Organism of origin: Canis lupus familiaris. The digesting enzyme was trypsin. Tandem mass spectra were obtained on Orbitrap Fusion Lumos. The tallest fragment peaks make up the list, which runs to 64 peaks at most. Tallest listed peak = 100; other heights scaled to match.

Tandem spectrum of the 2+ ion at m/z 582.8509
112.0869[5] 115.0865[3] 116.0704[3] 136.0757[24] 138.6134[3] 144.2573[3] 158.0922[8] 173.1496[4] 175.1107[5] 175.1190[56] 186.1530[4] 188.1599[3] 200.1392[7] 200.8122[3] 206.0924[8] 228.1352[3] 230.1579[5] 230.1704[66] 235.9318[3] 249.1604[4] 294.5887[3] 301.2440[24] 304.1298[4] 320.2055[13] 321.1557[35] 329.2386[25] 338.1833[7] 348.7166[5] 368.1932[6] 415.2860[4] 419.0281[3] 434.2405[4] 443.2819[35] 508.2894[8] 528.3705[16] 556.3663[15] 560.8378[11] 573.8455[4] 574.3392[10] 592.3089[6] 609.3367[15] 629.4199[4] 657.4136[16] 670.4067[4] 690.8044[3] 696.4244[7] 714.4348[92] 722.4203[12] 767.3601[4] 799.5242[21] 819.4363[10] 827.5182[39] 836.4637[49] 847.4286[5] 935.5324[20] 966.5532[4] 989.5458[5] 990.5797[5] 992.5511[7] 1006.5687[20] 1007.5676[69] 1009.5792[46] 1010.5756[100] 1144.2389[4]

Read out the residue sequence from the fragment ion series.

The precursor sits at m/z 582.8509 with charge 2+, so the neutral mass is 1163.687 Da.

y ions in order from the C-terminus, measured from water plus a proton (19.018):
y1 175.1190: +156.1012 = R
y2 338.1833: +163.0643 = Y
y4 508.2894: +170.1061 = a gap (could be A + V, or G + L/I, in either order)
y5 609.3367: +101.0473 = T
y6 722.4203: +113.0836 = L/I
y7 836.4637: +114.0434 = N
Whole peptide (MH+) minus the last y ion: 328.23 = V with the terminal +229.16

In the b series, reading runs from the N-terminus and begins at a proton (1.007):
b1 329.2386: +328.2313 = V with the terminal +229.16
b2 443.2819: +114.0433 = N
b3 556.3663: +113.0844 = L/I
b4 657.4136: +101.0473 = T
b5 714.4348: +57.0212 = G
b6 827.5182: +113.0834 = L/I
b7 990.5797: +163.0615 = Y
End of the b ladder to MH+ - H2O: 156.10 = R

Spectrum assigned to (+229.16)-VNITGIYR (calc. 1163.687 Da). The masses do not tell L from I, so that choice is not read from the ladders.

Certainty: very strong
Peak annotations:
175.1190 → y1
338.1833 → y2
508.2894 → y4
609.3367 → y5
722.4203 → y6
836.4637 → y7
329.2386 → b1
443.2819 → b2
556.3663 → b3
657.4136 → b4
714.4348 → b5
827.5182 → b6
990.5797 → b7
158.0922 → y1-NH3
321.1557 → y2-NH3
434.2405 → y3-NH3
592.3089 → y5-NH3
819.4363 → y7-NH3
696.4244 → b5-H2O
301.2440 → a1
415.2860 → a2
528.3705 → a3
629.4199 → a4
799.5242 → a6
573.8455 → parent-H2O²⁺
574.3392 → parent-NH3²⁺
200.1392 → int. NI-CO
228.1352 → int. NI
112.0869 → immonium R-NH3
136.0757 → immonium Y
230.1704 → whole tag